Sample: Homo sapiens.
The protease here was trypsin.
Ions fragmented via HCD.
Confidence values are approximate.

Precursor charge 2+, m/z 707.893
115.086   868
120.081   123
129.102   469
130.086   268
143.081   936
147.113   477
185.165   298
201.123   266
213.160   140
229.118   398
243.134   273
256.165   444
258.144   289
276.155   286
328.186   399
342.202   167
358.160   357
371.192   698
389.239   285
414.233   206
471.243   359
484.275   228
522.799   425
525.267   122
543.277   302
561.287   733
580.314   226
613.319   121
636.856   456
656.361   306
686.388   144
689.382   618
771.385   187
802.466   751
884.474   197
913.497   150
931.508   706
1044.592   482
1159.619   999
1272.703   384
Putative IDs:
  [Carbamyl]-VLDLELKGDIEK [almost certain]
Formula: C62H107N15O22 | Monoisotopic mass: 1413.7715 Da | Protein match: Annexin A1 (ANXA1, P04083) | Taxon: Homo sapiens | Precursor neutral mass: 1413.771 Da
Assigned peaks: a1 (115.09); y1-H2O (129.10); y1-NH3 (130.09); b1 (143.08); y1 (147.11); internal LD-CO (201.12); internal LD (229.12); internal LE (243.13); b2 (256.17); y2-H2O (258.14); y2 (276.16); internal LDL (342.20); internal DLE (358.16); b3 (371.19); y3 (389.24); internal LKGD (414.23); internal LDLE (471.24); b4 (484.28); y9 2+ (522.80); y5-H2O (543.28); y5 (561.29); y10 2+ (580.31); b5 (613.32); y11 2+ (636.86); y6 (689.38); y7 (802.47); y8-H2O (913.50); y8 (931.51); y9 (1044.59); y10 (1159.62); y11 (1272.70)